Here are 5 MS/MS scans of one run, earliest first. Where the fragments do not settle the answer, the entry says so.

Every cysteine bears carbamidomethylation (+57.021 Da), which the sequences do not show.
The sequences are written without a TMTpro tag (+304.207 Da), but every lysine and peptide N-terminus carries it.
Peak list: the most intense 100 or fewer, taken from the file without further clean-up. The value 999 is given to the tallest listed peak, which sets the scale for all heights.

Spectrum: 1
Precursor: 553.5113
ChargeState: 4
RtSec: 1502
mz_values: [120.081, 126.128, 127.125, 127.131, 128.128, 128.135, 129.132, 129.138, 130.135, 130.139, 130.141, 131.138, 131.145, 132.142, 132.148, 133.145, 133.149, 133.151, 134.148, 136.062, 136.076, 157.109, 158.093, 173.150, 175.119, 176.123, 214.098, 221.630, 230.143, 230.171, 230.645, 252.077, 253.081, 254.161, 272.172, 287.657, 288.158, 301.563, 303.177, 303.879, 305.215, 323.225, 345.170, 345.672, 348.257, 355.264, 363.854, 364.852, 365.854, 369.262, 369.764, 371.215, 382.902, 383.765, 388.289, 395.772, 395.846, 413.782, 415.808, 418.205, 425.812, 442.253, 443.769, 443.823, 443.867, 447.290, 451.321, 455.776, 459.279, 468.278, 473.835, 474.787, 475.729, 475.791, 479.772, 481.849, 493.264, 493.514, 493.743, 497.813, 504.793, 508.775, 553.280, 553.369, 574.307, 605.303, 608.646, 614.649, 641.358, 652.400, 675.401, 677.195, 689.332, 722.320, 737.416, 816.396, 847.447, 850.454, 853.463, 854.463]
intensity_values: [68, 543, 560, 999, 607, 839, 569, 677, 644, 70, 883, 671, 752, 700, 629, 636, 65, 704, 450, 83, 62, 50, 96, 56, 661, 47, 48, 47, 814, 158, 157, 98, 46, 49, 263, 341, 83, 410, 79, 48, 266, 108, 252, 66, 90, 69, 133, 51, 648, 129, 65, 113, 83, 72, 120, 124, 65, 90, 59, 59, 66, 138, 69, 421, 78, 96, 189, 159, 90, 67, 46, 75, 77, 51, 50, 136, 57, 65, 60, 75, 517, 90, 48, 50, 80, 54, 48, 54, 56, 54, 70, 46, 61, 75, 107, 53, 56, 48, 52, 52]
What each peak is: 127.131: reporter, 130.141: reporter, 128.135: reporter, 230.143: y4^2+, 131.145: reporter, 133.151: reporter, 132.142: reporter, 129.138: reporter, 131.138: reporter, 175.119: y1, 130.135: reporter, 133.145: reporter, 132.148: reporter, 128.128: reporter, 129.132: reporter, 127.125: reporter, 126.128: reporter, 134.148: reporter, 287.657: y5^2+, 305.215: intact tag, 345.170: y6^2+, 230.645: y4^2+ isotope, 442.253: y4-17, 369.262: b1^2+, 371.215: y3-17, 447.290: b3-98^2+, 158.093: y1-17, 459.279: y4, 288.158: y5^2+ isotope, 574.307: y5, 497.813: b4-98^2+, 130.139: reporter, 120.081: immonium F, 345.672: y6^2+ isotope, 369.764: b1^2+ isotope, 133.149: reporter, 689.332: y6, 157.109: y1-18, 221.630: y4-17^2+, 176.123: y1 isotope
Possible identities:
1) KSS[Phospho]TS[Phospho]FDDDAGRR via the M+1 peak [0.30]
2) KS[Phospho]STS[Phospho]FDDDAGRR via the M+1 peak [0.25]
3) KSS[Phospho]T[Phospho]SFDDDAGRR via the M+1 peak [0.05]
4) KS[Phospho]ST[Phospho]SFDDDAGRR via the M+1 peak [0.05]
5) another sequence or form [0.35]

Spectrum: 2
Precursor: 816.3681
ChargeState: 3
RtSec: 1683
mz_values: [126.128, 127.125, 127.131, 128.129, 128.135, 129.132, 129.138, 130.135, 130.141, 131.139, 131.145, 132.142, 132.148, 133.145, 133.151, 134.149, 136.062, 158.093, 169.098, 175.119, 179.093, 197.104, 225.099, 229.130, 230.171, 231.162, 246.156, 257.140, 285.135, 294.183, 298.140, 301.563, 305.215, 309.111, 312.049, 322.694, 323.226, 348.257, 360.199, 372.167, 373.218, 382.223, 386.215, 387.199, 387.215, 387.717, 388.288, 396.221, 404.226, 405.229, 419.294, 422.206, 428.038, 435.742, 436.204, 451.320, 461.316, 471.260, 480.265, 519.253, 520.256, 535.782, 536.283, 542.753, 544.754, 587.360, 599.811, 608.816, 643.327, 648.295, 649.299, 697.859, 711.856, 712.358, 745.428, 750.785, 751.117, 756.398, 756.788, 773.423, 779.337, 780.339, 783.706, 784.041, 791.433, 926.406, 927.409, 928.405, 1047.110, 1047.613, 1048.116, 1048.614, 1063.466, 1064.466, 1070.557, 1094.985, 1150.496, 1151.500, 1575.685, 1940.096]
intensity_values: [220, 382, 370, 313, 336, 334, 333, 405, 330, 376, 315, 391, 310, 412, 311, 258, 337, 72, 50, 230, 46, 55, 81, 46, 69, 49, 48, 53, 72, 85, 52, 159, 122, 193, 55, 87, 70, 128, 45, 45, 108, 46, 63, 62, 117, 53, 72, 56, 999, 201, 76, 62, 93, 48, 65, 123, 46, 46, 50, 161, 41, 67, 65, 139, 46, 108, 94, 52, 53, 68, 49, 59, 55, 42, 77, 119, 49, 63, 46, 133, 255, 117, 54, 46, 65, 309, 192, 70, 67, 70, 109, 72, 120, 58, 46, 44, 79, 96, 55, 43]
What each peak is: 404.226: y4, 133.145: reporter, 130.135: reporter, 132.142: reporter, 127.125: reporter, 131.139: reporter, 127.131: reporter, 128.135: reporter, 129.132: reporter, 129.138: reporter, 130.141: reporter, 131.145: reporter, 128.129: reporter, 133.151: reporter, 132.148: reporter, 926.406: y8, 134.149: reporter, 779.337: y7, 175.119: y1, 126.128: reporter, 405.229: y4 isotope, 927.409: y8 isotope, 519.253: y5, 773.423: b5-98, 305.215: intact tag, 1063.466: y9, 387.215: b5-98^2+, 780.339: y7 isotope, 587.360: b3-98, 1151.500: b8-17, 599.811: b9-98^2+, 322.694: b4-98^2+, 294.183: b3-98^2+, 225.099: int SH, 1150.496: y10, 285.135: int HF, 158.093: y1-17, 928.405: y8 2nd isotope, 648.295: y6, 535.782: b8-98^2+, 436.204: b5^2+, 536.283: b8-98^2+ isotope, 386.215: y4-18, 387.199: y4-17, 1064.466: y9 isotope, 197.104: int SH-28, 711.856: b11-98^2+, 1575.685: y14, 387.717: b5-98^2+ isotope, 643.327: b10-98^2+, 257.140: int HF-28, 298.140: int EPA, 169.098: int PA, 231.162: b1^2+, 649.299: y6 isotope, 435.742: b6-98^2+, 246.156: y2, 461.316: b1, 1070.557: b8-98, 229.130: y2-17, 471.260: b7-98^2+, 372.167: int SHF, 712.358: b11-98^2+ isotope, 520.256: y5 isotope
Possible identities:
1) RGS[Phospho]GEPAEQSHFMEDGTAR via the M+1 peak [0.99]
Formula: C91[13C]7H154N29[15N]2O38PS; Matched intensity: 78%

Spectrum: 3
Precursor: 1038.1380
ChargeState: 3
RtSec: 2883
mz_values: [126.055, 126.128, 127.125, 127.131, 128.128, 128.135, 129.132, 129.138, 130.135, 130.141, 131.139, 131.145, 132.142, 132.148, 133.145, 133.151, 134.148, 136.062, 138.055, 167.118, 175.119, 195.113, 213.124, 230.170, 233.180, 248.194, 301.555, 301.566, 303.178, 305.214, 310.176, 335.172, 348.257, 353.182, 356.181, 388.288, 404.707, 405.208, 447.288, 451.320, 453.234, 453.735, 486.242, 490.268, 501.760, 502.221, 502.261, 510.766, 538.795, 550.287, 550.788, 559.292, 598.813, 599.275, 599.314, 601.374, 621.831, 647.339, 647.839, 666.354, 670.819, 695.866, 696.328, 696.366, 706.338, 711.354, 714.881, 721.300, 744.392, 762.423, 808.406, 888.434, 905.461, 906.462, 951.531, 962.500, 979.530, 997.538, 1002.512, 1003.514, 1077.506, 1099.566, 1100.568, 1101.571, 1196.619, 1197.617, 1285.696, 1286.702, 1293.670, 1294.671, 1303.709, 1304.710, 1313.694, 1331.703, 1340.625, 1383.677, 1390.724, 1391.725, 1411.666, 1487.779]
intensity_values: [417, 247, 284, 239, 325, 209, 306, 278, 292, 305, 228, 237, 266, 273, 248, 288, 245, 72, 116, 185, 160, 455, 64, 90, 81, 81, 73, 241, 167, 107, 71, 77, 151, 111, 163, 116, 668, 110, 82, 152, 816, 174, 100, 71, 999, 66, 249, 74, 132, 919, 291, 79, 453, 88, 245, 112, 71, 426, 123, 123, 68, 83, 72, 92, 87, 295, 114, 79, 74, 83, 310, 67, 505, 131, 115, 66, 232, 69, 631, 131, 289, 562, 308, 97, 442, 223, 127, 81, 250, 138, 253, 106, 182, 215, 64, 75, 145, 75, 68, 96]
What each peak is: none
Possible identities: none found

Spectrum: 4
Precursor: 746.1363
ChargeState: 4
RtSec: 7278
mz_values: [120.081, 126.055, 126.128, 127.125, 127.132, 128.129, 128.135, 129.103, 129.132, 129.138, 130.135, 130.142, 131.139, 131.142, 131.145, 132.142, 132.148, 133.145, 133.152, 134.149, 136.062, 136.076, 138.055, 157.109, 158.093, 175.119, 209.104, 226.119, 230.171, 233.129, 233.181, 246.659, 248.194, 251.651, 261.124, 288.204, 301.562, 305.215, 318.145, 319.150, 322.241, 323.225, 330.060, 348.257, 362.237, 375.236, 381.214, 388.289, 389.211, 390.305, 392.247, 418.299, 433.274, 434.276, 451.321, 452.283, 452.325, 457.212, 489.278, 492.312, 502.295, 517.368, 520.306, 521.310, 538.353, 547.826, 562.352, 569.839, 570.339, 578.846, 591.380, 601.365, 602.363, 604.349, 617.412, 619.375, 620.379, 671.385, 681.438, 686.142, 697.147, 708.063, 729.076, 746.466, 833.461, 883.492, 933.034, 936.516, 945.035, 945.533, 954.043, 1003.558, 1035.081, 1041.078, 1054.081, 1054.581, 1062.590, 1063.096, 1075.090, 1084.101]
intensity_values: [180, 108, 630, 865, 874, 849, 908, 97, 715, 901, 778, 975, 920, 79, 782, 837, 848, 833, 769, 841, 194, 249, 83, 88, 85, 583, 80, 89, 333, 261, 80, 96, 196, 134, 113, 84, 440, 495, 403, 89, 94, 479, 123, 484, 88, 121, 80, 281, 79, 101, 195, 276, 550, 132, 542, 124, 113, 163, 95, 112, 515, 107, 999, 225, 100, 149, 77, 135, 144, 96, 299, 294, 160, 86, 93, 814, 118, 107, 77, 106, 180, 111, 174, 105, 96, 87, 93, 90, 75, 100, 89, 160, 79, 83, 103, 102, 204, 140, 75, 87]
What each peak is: 520.306: b2, 130.142: reporter, 131.139: reporter, 128.135: reporter, 129.138: reporter, 127.132: reporter, 127.125: reporter, 128.129: reporter, 132.148: reporter, 134.149: reporter, 132.142: reporter, 133.145: reporter, 619.375: b3, 131.145: reporter, 130.135: reporter, 133.152: reporter, 129.132: reporter, 126.128: reporter, 175.119: y1, 433.274: b1, 502.295: b2-18, 305.215: intact tag, 318.145: int PYG, 591.380: a3, 601.365: b3-18, 136.076: immonium Y, 521.310: b2 isotope, 602.363: b3-18 isotope, 570.339: y10-98^2+ isotope, 569.839: y10-98^2+, 434.276: b1 isotope, 375.236: y3, 620.379: b3 isotope, 492.312: a2, 671.385: y6-98, 489.278: y4, 936.516: b6, 319.150: int PYG isotope, 157.109: y1-18, 158.093: y1-17, 288.204: y2, 131.142: reporter
Possible identities:
1) QSVPYGMAAVIRS[Phospho]PLRTS[Phospho]INSLR via the M+1 peak [0.70]
2) QSVPYGMAAVIRS[Phospho]PLRT[Phospho]SINSLR via the M+1 peak [0.25]

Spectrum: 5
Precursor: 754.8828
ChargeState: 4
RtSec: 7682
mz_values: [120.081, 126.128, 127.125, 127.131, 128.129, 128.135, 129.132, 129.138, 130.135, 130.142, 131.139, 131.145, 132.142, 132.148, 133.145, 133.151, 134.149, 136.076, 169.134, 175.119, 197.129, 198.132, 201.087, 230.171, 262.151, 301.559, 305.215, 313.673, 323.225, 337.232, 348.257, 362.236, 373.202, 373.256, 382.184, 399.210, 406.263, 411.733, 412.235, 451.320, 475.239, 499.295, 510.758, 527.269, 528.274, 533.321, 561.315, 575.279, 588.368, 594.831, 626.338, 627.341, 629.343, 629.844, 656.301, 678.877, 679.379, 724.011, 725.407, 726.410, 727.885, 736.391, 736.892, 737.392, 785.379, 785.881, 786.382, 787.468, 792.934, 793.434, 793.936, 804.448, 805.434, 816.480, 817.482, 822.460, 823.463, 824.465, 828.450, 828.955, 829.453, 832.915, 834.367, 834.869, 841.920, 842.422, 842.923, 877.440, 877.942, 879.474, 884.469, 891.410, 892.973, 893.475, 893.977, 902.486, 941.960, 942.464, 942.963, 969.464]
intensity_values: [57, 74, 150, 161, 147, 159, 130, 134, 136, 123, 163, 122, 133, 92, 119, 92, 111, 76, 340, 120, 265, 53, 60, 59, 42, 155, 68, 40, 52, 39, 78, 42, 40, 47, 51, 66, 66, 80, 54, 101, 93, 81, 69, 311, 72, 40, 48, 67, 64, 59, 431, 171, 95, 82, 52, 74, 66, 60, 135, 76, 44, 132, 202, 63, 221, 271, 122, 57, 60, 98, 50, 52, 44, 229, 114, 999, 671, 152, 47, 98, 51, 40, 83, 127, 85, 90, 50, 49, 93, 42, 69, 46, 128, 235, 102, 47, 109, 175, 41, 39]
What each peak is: 822.460: y8, 823.463: y8 isotope, 626.338: y6, 169.134: int VP-28, 527.269: y5, 785.881: b11-98^2+ isotope, 197.129: int VP, 816.480: b5-98, 785.379: b11-98^2+, 942.464: b14-98^2+ isotope, 627.341: y6 isotope, 131.139: reporter, 127.131: reporter, 128.135: reporter, 824.465: y8 2nd isotope, 127.125: reporter, 128.129: reporter, 130.135: reporter, 725.407: y7, 129.138: reporter, 132.142: reporter, 129.132: reporter, 834.869: b11^2+ isotope, 130.142: reporter, 131.145: reporter, 786.382: b11-98^2+ 2nd isotope, 175.119: y1, 133.145: reporter, 817.482: b5-98 isotope, 134.149: reporter, 941.960: b14-98^2+, 877.942: b13-98^2+ isotope, 133.151: reporter, 132.148: reporter, 842.422: b12-98^2+ isotope, 841.920: b12-98^2+, 834.367: b11^2+, 411.733: y8^2+, 726.410: y7 isotope, 126.128: reporter, 528.274: y5 isotope, 305.215: intact tag, 406.263: b1, 399.210: y3, 588.368: b3-98, 201.087: int AE, 594.831: b8-98^2+, 412.235: y8^2+ isotope, 198.132: int VP isotope, 804.448: y8-18, 382.184: y3-17, 842.923: b12-98^2+ 2nd isotope, 877.440: b13-98^2+, 561.315: int PVVGAH, 805.434: y8-17, 262.151: y2, 942.963: b14-98^2+ 2nd isotope, 313.673: y6^2+
Possible identities:
1) TLS[Phospho]LDTRDS[Phospho]VDLAELVPVVGAHSR via the M+2 peak [0.85]
2) T[Phospho]LSLDTRDS[Phospho]VDLAELVPVVGAHSR via the M+2 peak [0.10]
Formula: C117[13C]7H211N33[15N]2O47P2; Matched intensity: 73%

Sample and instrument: The sample was sourced from Mus musculus. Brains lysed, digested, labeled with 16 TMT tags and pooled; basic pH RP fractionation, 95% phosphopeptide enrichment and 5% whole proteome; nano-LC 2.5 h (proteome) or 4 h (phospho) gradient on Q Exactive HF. Conditions of this sample: material: brain. Proteins were cut into peptides with trypsin. Spectra were acquired by HCD fragmentation; the instrument was Q Exactive HF.